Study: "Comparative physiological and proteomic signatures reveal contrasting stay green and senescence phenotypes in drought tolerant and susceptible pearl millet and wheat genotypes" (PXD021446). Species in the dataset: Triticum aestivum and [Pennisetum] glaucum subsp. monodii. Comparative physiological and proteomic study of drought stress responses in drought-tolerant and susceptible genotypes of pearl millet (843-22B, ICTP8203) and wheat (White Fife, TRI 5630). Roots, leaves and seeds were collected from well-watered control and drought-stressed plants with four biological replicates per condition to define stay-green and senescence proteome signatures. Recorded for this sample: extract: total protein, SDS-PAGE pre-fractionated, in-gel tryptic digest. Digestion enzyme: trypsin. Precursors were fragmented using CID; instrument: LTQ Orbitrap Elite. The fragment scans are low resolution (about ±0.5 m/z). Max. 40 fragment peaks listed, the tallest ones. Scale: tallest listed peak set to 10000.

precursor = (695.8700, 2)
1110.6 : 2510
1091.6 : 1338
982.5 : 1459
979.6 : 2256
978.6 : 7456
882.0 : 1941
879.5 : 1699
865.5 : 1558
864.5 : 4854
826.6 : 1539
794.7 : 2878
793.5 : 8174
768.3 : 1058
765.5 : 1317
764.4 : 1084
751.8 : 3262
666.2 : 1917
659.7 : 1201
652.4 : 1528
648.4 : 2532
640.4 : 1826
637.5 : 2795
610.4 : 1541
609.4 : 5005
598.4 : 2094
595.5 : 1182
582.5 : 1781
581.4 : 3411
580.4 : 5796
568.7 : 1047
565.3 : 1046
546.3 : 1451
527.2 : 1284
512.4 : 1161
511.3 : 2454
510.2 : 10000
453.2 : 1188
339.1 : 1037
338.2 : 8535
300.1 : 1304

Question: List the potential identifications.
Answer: EGLINAIAVGDYR
How sure: 99%

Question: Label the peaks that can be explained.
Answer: b(3) (300.1), y(2) (338.2), y(3) (453.2), y(4) (510.2), y(4) isotope (511.3), b(6)-H2O (580.4), b(6) (598.4), y(5) (609.4), y(5) isotope (610.4), b(8)-H2O (764.4), b(8)-NH3 (765.5), y(7) (793.5), y(8) (864.5), y(8) isotope (865.5), y(9) (978.6), y(9) isotope (979.6), y(10) (1091.6)

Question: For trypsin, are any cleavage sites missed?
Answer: None present.

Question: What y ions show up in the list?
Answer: y2, y3, y4, y5, y7, y8, y9 and y10.

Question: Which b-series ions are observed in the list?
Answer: b3 and b6.